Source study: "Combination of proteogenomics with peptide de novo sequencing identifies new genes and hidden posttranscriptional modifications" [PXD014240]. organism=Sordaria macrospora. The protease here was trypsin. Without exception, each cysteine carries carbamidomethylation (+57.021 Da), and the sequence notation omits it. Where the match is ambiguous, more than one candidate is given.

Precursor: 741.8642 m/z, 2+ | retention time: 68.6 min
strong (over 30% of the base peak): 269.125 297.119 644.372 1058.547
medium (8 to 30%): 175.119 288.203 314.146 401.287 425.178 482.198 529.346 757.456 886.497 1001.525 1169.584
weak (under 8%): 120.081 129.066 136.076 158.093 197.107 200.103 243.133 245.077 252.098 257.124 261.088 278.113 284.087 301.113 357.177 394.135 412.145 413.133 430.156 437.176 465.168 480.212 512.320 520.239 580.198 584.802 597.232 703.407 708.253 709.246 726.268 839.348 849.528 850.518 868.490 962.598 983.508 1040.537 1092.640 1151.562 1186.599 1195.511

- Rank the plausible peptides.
  - (-17.03)-QGGAQGDEIDQLIR (prob. 99%)

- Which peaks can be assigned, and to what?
  internal GA 129.066
y1-NH3 158.093
y1 175.119
internal AQ 200.103
internal EI 243.133
internal DE 245.077
internal GAQ 257.124
a4 269.125
y2 288.203
b4 297.119
internal QGD 301.113
internal GGAQ 314.146
internal IDQ 357.177
y3 401.287
b5 425.178
internal QGDE 430.156
b6-NH3 465.168
b6 482.198
y4-NH3 512.320
y4 529.346
b7-NH3 580.198
y10-H2O++ 584.802
b7 597.232
y5 644.372
b8-H2O 708.253
b8-NH3 709.246
b8 726.268
y6 757.456
b9 839.348
y7-H2O 868.490
y7 886.497
y8-H2O 983.508
y8 1001.525
y9-H2O 1040.537
y9 1058.547
y10-NH3 1169.584
y10 1186.599
b12 1195.511

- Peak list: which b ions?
  b4, b5, b6, b7, b8, b9 and b12.

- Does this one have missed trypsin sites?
  None present.

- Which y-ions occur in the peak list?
  y1, y2, y3, y4, y5, y6, y7, y8, y9 and y10.